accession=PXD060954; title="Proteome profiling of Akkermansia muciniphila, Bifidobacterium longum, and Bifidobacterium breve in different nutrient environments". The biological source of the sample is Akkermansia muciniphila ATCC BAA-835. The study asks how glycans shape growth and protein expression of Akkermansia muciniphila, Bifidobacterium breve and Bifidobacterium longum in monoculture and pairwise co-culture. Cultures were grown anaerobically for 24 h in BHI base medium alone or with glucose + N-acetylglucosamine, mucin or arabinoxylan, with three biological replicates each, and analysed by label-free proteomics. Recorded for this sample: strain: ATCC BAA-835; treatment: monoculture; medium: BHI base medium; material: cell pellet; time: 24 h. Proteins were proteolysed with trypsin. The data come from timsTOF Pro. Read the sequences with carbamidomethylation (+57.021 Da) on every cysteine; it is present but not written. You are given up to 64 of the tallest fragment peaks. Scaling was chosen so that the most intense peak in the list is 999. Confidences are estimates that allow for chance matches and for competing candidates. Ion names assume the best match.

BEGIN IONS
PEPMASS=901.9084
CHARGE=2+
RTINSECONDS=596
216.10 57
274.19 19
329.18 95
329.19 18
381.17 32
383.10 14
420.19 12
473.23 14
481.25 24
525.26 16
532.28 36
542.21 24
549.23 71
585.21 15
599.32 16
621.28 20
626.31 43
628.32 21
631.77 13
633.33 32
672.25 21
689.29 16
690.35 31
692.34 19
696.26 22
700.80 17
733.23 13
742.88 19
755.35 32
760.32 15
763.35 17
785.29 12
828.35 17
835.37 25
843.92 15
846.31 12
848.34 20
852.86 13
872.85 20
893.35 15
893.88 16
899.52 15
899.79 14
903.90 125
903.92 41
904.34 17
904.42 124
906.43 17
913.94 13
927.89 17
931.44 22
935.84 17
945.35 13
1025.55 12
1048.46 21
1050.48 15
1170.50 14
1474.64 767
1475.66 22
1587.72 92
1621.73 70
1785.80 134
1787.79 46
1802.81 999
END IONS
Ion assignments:
216.10	b2+
274.19	y2+
329.18	b3+
532.28	y5+
542.21	int(PEAED)
626.31	b6+
633.33	y6+
689.29	y13++
690.35	y7+
755.35	b7+
1048.46	y10+
1170.50	b11+
1474.64	y14+
1587.72	y15+
1802.81	precursor+
Possible sequences:
1. TNIPEAEDENGTGSNVR (0.99)
Share of listed intensity explained: 63% | Bonds covered: 9 of 16 | From protein: Citramalate synthase (Amuc_2039, B2UP78) | Location: 479-495 | Stretches of unproven order: T1-N2, E5-A6, D8-N10, G13-N15, V16-R17